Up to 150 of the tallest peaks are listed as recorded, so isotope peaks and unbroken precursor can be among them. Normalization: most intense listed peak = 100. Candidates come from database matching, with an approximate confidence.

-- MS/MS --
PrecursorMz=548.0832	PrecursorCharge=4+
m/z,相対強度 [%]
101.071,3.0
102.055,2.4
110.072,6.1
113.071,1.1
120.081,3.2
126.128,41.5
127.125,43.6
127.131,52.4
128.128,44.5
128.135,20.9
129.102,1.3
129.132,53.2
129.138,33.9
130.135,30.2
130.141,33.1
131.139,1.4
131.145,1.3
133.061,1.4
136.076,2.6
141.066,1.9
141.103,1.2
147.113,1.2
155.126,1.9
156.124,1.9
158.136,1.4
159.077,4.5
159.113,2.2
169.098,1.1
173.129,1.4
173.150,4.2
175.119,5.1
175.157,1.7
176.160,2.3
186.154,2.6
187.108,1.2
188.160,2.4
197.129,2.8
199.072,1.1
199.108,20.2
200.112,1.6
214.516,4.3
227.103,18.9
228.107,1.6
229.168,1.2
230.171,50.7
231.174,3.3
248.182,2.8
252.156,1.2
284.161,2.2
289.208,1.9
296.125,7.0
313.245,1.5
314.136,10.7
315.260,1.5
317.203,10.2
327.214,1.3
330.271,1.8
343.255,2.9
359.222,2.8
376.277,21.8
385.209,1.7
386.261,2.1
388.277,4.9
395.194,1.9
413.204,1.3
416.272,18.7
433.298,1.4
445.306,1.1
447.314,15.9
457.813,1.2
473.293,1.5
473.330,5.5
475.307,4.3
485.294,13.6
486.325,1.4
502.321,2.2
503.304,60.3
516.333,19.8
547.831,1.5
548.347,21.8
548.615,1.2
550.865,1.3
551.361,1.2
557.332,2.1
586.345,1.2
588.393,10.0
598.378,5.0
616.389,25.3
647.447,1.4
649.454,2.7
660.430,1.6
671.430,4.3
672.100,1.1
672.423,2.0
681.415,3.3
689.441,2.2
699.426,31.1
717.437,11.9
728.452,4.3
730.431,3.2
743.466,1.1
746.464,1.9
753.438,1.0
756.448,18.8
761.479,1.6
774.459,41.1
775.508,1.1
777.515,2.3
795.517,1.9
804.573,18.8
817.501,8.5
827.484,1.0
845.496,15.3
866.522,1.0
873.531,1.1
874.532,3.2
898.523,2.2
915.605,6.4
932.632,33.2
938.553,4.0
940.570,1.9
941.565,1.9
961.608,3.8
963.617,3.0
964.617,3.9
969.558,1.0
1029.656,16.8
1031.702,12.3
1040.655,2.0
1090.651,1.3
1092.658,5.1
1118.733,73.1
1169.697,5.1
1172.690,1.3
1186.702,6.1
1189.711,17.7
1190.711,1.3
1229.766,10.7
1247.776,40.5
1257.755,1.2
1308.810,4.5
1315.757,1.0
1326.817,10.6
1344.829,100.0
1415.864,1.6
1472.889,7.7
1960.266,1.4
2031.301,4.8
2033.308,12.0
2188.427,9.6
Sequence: (tmt)-SVSLTGAPESVQK(tmt)AK(tmt), 99%
Monoisotopic mass: 2188.3036 Da
Share of listed intensity explained: 80%
Precursor neutral mass: 2188.304 Da
Explained peaks: 101.071 [imm Q] | 102.055 [imm E] | 126.128 [tag reporter] | 127.125 [tag reporter] | 127.131 [tag reporter] | 128.128 [tag reporter] | 128.135 [tag reporter] | 129.132 [tag reporter] | 129.138 [tag reporter] | 130.135 [tag reporter] | 130.141 [tag reporter] | 131.139 [tag reporter] | 131.145 [tag reporter] | 141.066 [internal TG-H2O] | 141.103 [internal AP-CO] | 159.077 [internal TG] | 159.113 [internal VS-CO] | 169.098 [internal AP] | 187.108 [internal VS] | 199.108 [internal PE-CO] | 200.112 [internal PE-CO isotope] | 227.103 [internal PE] | 228.107 [internal PE isotope] | 230.171 [intact tag] | 231.174 [intact tag isotope] | 289.208 [a1] | 296.125 [internal PES-H2O] | 314.136 [internal PES] | 317.203 [b1] | 376.277 [y1] | 388.277 [a2] | 413.204 [internal PESV] | 416.272 [b2] | 447.314 [y2] | 475.307 [a3] | 485.294 [b3-H2O] | 486.325 [internal QK(tmt)] | 503.304 [b3] | 550.865 [y6-H2O++] | 588.393 [a4] | 598.378 [b4-H2O] | 616.389 [b4] | 672.423 [internal SVQK(tmt)] | 689.441 [a5] | 699.426 [b5-H2O] | 717.437 [b5] | 746.464 [a6] | 756.448 [b6-H2O] | 774.459 [b6] | 804.573 [y3] | 817.501 [a7] | 827.484 [b7-H2O] | 845.496 [b7] | 898.523 [b14-H2O++] | 915.605 [y4-NH3] | 932.632 [y4] | 1031.702 [y5] | 1118.733 [y6] | 1229.766 [y7-H2O] | 1247.776 [y7] | 1326.817 [y8-H2O] | 1344.829 [y8] | 1415.864 [y9] | 1472.889 [y10]

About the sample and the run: In terms of species, the sample is from Homo sapiens. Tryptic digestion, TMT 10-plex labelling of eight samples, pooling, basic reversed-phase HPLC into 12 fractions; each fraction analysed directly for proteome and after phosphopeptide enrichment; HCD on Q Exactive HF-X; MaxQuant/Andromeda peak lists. Sample conditions: strain: iPSC line with NKX2-1 GFP and SFTPC tdTomato reporters; material: iPSC-derived alveolar epithelial type 2 cells; genotype: doxycycline-inducible KRAS G12D in AAVS1; extract: whole proteome; tmt mix: doxycycline vs vehicle. The digest was prepared with trypsin. Analysis was carried out on Q Exactive HF-X. Processing: isotope clusters collapsed and converted to charge 1; other peaks left as measured.